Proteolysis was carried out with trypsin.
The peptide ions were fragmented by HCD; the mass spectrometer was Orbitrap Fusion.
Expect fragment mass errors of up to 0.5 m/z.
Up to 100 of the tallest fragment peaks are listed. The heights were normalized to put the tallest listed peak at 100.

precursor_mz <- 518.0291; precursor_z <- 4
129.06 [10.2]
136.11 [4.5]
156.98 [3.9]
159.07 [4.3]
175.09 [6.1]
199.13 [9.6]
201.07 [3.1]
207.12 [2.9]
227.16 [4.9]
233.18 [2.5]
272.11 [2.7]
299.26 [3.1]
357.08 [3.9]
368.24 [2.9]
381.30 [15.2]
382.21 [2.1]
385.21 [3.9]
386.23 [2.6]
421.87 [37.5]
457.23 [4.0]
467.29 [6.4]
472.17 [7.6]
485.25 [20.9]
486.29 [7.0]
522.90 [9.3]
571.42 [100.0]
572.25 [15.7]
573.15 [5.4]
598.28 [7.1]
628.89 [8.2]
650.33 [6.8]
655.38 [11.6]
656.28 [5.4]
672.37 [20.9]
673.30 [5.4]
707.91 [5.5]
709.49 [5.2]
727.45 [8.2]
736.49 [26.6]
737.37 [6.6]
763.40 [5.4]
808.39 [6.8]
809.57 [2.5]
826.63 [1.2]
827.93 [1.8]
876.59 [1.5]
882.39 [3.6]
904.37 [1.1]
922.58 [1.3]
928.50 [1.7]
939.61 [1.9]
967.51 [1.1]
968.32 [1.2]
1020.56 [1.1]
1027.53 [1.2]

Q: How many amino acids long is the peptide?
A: Length: 20 residues.

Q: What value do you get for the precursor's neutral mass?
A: The neutral mass is 2068.087 Da, from (m/z − 1.00728) × 4.

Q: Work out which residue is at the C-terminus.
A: Arginine (R).

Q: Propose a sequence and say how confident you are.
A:
* KGLSVLGASDPSDVRDSPLR [99%]

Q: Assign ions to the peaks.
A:
175.09,y1
385.21,y3
421.87,y7++
571.42,y10++
381.30,y10+++
672.37,y12++
707.91,y13++
736.49,y14++
299.26,b3
386.23,b4
485.25,b5
598.28,b6
655.38,b7
928.50,b10
156.98,y1-H2O
727.45,y14-H2O++
467.29,b5-H2O
882.39,b18-H2O++
457.23,a5
522.90,y9++ or y15-H2O+++
628.89,y11++ or y18+++
486.29,b5 isotope
656.28,b7 isotope

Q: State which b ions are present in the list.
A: b3, b4, b5, b6, b7 and b10.

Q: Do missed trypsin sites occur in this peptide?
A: Missed sites: 2, after K1 and R15.

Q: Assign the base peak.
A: The identity of the m/z 571.42 peak is y10++: the last 10 residues (PSDVRDSPLR), charge 2+.

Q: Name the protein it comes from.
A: Pleckstrin homology domain containing, family A member 5 (Plekha5, E9Q6H8), residues 1087 to 1106.